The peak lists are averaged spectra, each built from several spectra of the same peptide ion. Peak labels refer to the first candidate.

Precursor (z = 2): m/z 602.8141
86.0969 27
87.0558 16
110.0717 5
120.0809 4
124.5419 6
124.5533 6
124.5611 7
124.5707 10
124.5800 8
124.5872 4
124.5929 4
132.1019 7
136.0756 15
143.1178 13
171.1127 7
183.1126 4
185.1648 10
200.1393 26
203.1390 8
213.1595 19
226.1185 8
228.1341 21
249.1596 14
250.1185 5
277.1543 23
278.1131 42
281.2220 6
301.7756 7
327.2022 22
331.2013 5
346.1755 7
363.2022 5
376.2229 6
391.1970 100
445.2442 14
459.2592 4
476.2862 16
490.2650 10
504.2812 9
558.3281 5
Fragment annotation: {"86.0969": "immonium L/I", "120.0809": "immonium F", "132.1019": "y1", "143.1178": "a2", "171.1127": "b2", "203.1390": "y2"}
Candidate: AVEGSSFPQVAL
Chance of being right: 0.90
Chemical formula: C54H85N13O18
Calculated monoisotopic mass: 1203.6136 Da
Explained intensity: 12%
Backbone bonds with an ion: 3 of 11
Protein match: Proline--tRNA ligase (proS, P16659)
Organism: Escherichia coli

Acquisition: The biological material was derived from Escherichia coli. Fragment ions were generated by HCD.